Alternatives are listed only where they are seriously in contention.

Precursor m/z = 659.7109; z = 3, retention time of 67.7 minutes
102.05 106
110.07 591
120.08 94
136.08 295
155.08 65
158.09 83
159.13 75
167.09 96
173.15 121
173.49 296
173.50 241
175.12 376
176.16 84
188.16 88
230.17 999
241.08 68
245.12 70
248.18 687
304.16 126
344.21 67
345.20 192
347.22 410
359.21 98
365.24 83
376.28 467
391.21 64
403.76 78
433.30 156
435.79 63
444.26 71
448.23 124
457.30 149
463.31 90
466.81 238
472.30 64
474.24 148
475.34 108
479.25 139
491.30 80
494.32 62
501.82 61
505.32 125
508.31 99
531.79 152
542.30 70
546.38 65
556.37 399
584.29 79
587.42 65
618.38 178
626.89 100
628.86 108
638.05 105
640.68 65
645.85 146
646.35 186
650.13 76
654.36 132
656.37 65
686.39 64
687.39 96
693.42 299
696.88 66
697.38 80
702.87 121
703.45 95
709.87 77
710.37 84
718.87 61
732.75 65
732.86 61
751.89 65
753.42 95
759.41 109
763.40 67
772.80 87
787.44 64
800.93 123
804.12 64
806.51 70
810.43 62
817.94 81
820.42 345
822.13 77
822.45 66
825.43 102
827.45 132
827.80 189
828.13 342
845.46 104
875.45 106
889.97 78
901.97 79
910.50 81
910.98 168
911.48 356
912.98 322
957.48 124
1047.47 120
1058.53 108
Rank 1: unassigned
Measured neutral mass: 1976.111 Da

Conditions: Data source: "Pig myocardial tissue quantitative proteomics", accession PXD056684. Species sampled: Sus scrofa domesticus. Experimental condition: strain: Large White; material: myocardial tissue. Proteolytic enzyme: trypsin. The spectra come from Orbitrap Fusion, and fragmentation was by HCD.